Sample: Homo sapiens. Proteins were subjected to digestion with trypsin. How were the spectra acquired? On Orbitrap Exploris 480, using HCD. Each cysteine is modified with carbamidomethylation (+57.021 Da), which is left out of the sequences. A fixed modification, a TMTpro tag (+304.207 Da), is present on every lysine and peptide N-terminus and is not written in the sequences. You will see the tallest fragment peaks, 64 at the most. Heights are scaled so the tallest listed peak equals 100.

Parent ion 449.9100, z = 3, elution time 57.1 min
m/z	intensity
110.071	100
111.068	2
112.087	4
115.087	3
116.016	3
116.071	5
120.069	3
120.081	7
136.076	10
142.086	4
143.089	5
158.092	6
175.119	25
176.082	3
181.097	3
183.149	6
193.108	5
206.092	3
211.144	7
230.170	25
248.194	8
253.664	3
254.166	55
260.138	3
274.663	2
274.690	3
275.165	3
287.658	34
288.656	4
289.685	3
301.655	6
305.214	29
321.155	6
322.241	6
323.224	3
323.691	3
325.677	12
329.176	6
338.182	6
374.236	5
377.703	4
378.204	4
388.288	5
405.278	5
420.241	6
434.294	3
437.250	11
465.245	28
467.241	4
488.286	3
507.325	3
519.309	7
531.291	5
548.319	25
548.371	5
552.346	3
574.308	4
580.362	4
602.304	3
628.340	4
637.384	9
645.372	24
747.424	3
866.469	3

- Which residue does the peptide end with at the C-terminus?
  It is arginine (R).

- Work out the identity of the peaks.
  y1 175.119, y2 338.182, y4 548.319, y4(2+) 274.663, y5 645.372, b1 465.245, b2 602.304, b2(2+) 301.655, y1-NH3 158.092, y2-NH3 321.155, y4-NH3 531.291, y5-NH3 628.340, a1 437.250, a2 574.308, internal PL-CO 183.149, internal PL 211.144, imm(H) 110.071, imm(R-NH3) 112.087, imm(Y) 136.076, intact tag 305.214

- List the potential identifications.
  CHTPPLYR 99%

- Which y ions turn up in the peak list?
  y1, y2, y4 and y5.